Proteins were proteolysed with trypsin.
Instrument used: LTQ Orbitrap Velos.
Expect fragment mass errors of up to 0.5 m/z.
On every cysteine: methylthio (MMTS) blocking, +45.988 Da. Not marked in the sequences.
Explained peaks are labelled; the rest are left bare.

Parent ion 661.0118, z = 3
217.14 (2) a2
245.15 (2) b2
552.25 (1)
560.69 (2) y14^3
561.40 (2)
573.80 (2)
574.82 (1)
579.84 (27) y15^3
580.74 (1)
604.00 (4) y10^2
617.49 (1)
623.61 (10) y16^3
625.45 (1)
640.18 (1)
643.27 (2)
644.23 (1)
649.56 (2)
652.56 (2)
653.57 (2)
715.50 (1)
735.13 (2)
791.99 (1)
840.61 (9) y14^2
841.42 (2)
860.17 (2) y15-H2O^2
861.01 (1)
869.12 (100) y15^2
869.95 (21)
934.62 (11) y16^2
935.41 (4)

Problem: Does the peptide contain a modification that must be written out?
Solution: No, there is none to report.

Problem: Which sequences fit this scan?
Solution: IMGPNYVPGKKEDLYEK
Confidence: 90%

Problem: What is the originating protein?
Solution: Elongation factor 2 (BEMITA_LOCUS321, A0A7S5LK64), residues 415 to 431; the same sequence is also encoded elsewhere (other genes: 1).

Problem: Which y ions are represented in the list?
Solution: y10, y14, y15 and y16.

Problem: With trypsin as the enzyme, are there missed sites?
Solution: Total missed: 2 (after K10 and K11).

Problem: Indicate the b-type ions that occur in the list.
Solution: b2.